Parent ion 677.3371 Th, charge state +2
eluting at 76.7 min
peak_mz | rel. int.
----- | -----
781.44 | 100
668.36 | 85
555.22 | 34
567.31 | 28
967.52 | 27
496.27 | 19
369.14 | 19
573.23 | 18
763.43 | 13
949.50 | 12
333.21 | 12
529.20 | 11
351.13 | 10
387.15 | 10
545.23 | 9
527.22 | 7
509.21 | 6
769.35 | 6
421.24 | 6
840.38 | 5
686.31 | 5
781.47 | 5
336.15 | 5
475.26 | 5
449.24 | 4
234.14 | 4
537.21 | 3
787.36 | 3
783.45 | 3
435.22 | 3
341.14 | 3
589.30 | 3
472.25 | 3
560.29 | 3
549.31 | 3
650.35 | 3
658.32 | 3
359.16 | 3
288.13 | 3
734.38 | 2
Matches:
  [Gln->pyro-Glu]-QSSTWLTAYVSK (0.99)
Molecular formula: C62H92N14O20; Mass error: -1.2 ppm; Bond coverage: 7 of 11; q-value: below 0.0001; Precursor neutral mass: 1352.660 Da; Order not fixed by the main ion series: Q1-T4, S11-K12
Assigned peaks: 234.14 y2, 333.21 y3, 496.27 y4, 567.31 y5, 668.36 y6, 781.44 y7, 967.52 y8, 387.15 b4, 573.23 b5, 686.31 b6, 787.36 b7, 549.31 y5-H2O, 650.35 y6-H2O, 763.43 y7-H2O, 949.50 y8-H2O, 475.26 y8-H2O++, 369.14 b4-H2O, 555.22 b5-H2O, 769.35 b7-H2O, 840.38 b8-H2O, 359.16 a4, 545.23 a5, 658.32 a6, 288.13 int(TW), 336.15 int(TAY), 435.22 int(TAYV), 449.24 int(LTAY)

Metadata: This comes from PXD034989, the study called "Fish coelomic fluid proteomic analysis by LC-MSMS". The sample was digested using trypsin. These spectra were measured on timsTOF Pro.